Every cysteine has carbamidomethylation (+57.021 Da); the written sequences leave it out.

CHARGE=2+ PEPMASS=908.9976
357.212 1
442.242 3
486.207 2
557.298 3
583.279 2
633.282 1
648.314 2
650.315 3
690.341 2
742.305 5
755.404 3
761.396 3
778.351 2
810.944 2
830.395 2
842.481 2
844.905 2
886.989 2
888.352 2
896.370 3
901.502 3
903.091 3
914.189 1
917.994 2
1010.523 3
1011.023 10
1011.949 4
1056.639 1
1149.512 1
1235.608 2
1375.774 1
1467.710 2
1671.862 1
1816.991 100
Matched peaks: 648.314 y5; 761.396 y6; 1375.774 y12; 442.242 b4; 842.481 b8; 357.212 y3-NH3; 1816.991 prec
Top hit: RIGDVLTSTIICNNLK
Confidence: 90%
Calculated monoisotopic mass: 1815.9877 Da
Share of listed intensity explained: 62%
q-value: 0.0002
Observed mass: 1815.981 Da
Order taken from the database: R1-D4, V5-S8, T9-I10, C12-K16

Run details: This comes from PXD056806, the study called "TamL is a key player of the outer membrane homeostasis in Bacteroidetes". This one is from Flavobacterium johnsoniae. Conditions of this sample: medium: CYE medium. Digestion protease: trypsin. Acquisition was done on timsTOF Pro.